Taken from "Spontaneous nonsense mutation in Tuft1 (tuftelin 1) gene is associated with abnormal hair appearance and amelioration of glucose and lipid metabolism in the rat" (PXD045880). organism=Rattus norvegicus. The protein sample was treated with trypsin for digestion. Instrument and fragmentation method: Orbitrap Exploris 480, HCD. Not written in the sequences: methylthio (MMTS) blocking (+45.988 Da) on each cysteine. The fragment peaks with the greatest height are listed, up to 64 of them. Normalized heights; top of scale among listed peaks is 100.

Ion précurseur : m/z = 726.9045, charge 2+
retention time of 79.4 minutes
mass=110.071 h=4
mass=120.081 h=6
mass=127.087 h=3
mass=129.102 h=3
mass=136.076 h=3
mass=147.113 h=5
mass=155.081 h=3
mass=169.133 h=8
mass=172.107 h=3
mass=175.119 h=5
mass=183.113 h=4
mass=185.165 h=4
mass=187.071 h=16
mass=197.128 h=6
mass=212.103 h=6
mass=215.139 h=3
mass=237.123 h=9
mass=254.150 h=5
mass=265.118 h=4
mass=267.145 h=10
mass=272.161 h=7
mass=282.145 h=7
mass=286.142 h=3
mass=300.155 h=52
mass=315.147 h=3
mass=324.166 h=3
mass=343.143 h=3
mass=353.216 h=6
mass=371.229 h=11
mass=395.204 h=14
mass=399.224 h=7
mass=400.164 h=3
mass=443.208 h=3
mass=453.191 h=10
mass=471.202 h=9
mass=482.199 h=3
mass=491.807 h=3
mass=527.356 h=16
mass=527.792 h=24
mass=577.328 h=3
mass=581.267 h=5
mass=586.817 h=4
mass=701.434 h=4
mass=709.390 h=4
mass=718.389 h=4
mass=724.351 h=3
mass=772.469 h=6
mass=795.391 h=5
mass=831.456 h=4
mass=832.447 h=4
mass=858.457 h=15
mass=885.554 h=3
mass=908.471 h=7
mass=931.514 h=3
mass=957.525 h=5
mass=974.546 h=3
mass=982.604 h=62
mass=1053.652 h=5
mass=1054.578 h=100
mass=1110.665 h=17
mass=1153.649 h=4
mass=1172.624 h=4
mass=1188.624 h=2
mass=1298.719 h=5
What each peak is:
| m/z | ion |
|---|---|
| 127.087 | a2 |
| 155.081 | b2 |
| 175.119 | y1 |
| 212.103 | b3 |
| 254.150 | internal-LAS-H2O |
| 272.161 | internal-LAS |
| 315.147 | a4 |
| 343.143 | b4 |
| 353.216 | internal-APLA |
| 371.229 | internal-LASV |
| 400.164 | b5 |
| 443.208 | a6 |
| 453.191 | b6-H2O |
| 471.202 | b6 |
| 491.807 | y10++ |
| 701.434 | y7 |
| 718.389 | precursor-NH3++ |
| 772.469 | y8 |
| 885.554 | y9 |
| 982.604 | y10 |
| 1053.652 | y11 |
| 1110.665 | y12 |
| 1298.719 | y14 |
First choice: GPGMGAPLASVAVVAR (0.99)
Precursor error: +1.8 ppm
Protein's organism: Rattus norvegicus
Observed mass: 1451.794 Da